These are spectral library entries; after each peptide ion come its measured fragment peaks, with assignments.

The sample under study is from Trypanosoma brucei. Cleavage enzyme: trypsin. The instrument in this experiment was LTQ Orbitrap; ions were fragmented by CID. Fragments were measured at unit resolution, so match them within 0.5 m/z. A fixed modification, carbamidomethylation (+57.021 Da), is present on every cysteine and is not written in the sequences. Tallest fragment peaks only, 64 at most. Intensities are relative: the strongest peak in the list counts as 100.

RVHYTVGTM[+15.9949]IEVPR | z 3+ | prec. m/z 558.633
272.2 20 y2
306.3 8
307.4 11 y5++
320.2 12
329.3 13 b5++
355.6 10
369.8 15
371.3 12 y3
378.9 7 b6++
381.1 9
393.3 18 b3
394.3 7
407.2 7 b7++
431.3 13 y7++
435.2 7
439.8 6
445.1 7
448.9 22 b8-H2O++
450.8 35 y8-H2O++
458.4 8
459.9 10 y8++
474.1 7
486.1 6
499.3 6
500.3 50 y4
501.3 7 y4 isotope
505.7 8
509.4 12 y9++
510.2 6
514.2 7
522.4 47 b9-H2O++
523.6 13
525.9 15
528.4 7 a4
531.5 100 b9++
535.5 9
536.7 7
537.5 26
540.0 26
540.9 50
541.7 11
543.8 8
546.8 63
549.0 7
549.8 15
574.0 9
578.8 12 b10-H2O++
587.9 26 b10++
613.4 31 y5
614.6 7 y5 isotope
632.6 12
639.2 7
641.4 9 y11++
652.7 39 b11++
657.4 9 b5
702.2 51 b12++
756.4 23 b6
757.3 11 b6 isotope
760.6 12 y6
813.5 10 b7
900.5 11 y8-H2O
918.3 16
919.3 13
1017.6 8 y9
Confidence: secure, 99%

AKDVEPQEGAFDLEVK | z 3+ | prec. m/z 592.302
371.3 20
375.6 25
385.0 17 b7++
397.3 13
414.2 37 b4
426.2 46
435.3 25
440.1 19
449.2 27 b8++
455.4 15
470.3 13 y4-H2O
472.1 26
477.7 27 b9++
488.4 15 y4
495.9 24
498.5 13
499.4 47
504.3 39 y9++
507.5 15
513.2 66 b10++
520.2 20
525.2 16 b5-H2O
527.6 38
543.2 99 b5
544.6 17
546.0 17
548.2 16
550.7 13
556.7 20
562.3 23
569.9 37
573.3 14
574.1 40
574.9 37
577.3 23
578.1 30
583.1 38
583.7 13
608.6 13
615.5 15
616.9 100 y11++
617.6 31
644.9 20
681.4 46 y12++
700.9 18 b13++
711.4 15
712.3 13
717.8 14
740.9 23
750.4 90 y6
751.5 26 y6 isotope
765.8 14
768.5 20 b7
769.2 15
771.3 21
781.2 13
801.1 19
815.0 53 b15++
821.3 31 y7
878.4 69 y8
879.3 14 y8 isotope
897.4 22 b8
987.5 16
1007.4 23 y9
Confidence: secure, 99%

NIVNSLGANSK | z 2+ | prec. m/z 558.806
200.1 17 a2
228.0 18 b2
267.3 5
327.3 9 b3
374.0 4
399.8 5
419.3 10 y4
421.9 8
436.5 8
443.4 5
445.1 7
453.0 4
456.3 8
467.8 6
470.2 5
474.4 8
476.2 12 y5
488.7 5
496.6 6
500.3 6 a5
501.4 5
506.2 5
514.4 8
516.0 6
520.2 6
523.7 13
526.7 4
528.3 22 b5
531.4 8
532.7 8
536.5 15
537.5 19
538.6 9
541.1 35
541.9 14
542.7 7
543.9 10
546.8 16
549.8 28 p-H2O++
550.6 14
572.7 4
589.3 13 y6
592.4 7
604.9 8
623.6 7
639.2 6
641.5 8
649.0 8
652.3 8
676.4 16 y7
698.7 34
728.7 5
752.6 7
764.3 5
773.5 5 y8-NH3
784.7 5
790.4 31 y8
860.2 5
872.6 7 y9-NH3
888.8 6
889.5 100 y9
890.5 31 y9 isotope
904.5 5
1026.6 8
Confidence: secure, 99%

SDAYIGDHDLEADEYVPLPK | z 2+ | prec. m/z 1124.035
454.3 37 y4
455.2 8 y4 isotope
716.5 10 y6
801.3 20
802.5 14
845.5 26 y7
849.7 7 y15++
859.4 22 b8
897.2 7
905.8 15 y16++
906.5 16
957.5 8
960.7 14
974.6 64 b9
975.4 9 b9 isotope
987.5 9 y17++
991.3 7
1013.7 18
1014.6 13
1023.2 85 y18++
1031.4 26 y9
1032.6 14 y9 isotope
1044.4 30
1080.3 7 y19++
1087.5 16 b10
1092.3 8
1093.2 9
1105.7 12
1106.4 35
1107.3 28
1200.3 8
1216.4 22 b11
1217.6 9
1244.6 10
1273.7 13 y11
1274.6 11 y11 isotope
1287.6 12 b12
1370.1 7
1388.5 22 y12
1389.6 8 y12 isotope
1402.4 23 b13
1403.7 8
1446.7 10
1447.6 7
1451.7 8
1468.7 7
1525.7 25 y13
1526.6 26 y13 isotope
1531.5 20 b14
1532.6 11 b14 isotope
1591.5 15
1592.5 13
1694.6 17 b15
1695.7 14 b15 isotope
1697.7 39 y15
1698.9 26 y15 isotope
1765.7 7 a16
1775.2 9
1775.9 10
1776.8 7
1793.7 100 b16
1794.7 58 b16 isotope
1795.8 7
1811.2 10
Confidence: secure, 99%

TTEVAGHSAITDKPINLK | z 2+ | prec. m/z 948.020
357.2 9
566.5 30
584.4 34 y5
585.4 9 y5 isotope
636.2 13
637.0 10
652.6 13
659.9 9
668.3 14 a7
669.4 18
681.5 10
694.4 19 y6-H2O
695.4 13
696.4 20 b7
709.9 14
712.5 62 y6
713.7 25
778.5 12
782.6 28 y15++
783.4 25 b8
784.6 14 b8 isotope
810.6 14 y7-NH3
827.5 20 y7
835.9 16
838.7 9
854.4 14 b9
861.5 22
867.1 13
874.9 11
875.7 14
883.9 14
884.8 19
903.8 9
910.4 12
911.9 39
912.6 20
915.8 9
917.3 37
918.1 14
926.4 23
927.3 14
928.7 23
930.3 93
931.2 43
933.8 21
939.0 14 p-H2O++
1041.8 14 y9
1042.7 12
1094.7 11 y10-H2O
1112.5 15
1113.5 12
1165.6 17 b12-H2O
1166.5 26
1182.7 25 y11-NH3
1183.5 100 b12
1184.5 59 b12 isotope
1199.7 50 y11
1200.6 22 y11 isotope
1293.6 10 b13-H2O
1294.7 14 b13-NH3
1311.8 21 b13
1312.7 11 b13 isotope
1393.6 19
1394.8 12
Confidence: secure, 99%